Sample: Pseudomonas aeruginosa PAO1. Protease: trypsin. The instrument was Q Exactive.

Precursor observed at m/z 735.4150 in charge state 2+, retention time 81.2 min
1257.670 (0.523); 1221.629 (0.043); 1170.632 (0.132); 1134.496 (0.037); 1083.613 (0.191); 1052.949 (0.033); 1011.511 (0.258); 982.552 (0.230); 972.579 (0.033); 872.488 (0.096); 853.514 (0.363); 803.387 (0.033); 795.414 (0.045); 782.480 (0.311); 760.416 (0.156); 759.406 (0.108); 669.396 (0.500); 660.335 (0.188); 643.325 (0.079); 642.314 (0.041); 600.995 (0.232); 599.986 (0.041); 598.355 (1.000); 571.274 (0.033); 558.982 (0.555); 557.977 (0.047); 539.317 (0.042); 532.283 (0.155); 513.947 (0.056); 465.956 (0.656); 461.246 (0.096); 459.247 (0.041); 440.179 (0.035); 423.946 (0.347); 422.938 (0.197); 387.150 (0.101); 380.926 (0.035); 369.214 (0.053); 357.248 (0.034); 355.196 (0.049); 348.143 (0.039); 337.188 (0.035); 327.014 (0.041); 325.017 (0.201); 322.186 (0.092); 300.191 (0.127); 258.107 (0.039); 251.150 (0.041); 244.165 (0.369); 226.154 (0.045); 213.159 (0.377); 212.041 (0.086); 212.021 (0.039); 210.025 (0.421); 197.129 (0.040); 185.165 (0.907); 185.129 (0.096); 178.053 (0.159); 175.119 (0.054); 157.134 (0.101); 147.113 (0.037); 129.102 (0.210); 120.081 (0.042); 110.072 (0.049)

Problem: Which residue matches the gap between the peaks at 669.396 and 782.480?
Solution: Observed 113.084, residue mass 113.084, matched to leucine or isoleucine (L/I).

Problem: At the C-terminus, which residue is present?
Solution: K, that is, lysine.

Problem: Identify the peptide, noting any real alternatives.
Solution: VISSTEALAPGSLPK
Probability: 99%

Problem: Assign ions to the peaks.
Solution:
mz,ion
129.102,y1-H2O
147.113,y1
185.165,a2
213.159,b2
226.154,y2-H2O
244.165,y2
300.191,b3
355.196,int. PGSL
357.248,y3
369.214,b4-H2O
598.355,y6
669.396,y7
782.480,y8
853.514,y9
982.552,y10
1083.613,y11
1170.632,y12
1257.670,y13
Further peaks fit a co-eluting peptide: AIMEAADKTDSPVIVQASAGAR/3 at m/z 734.38, with y1 175.119, b2 185.129, y5 461.246, y6 532.283, y8 759.406, y9 872.488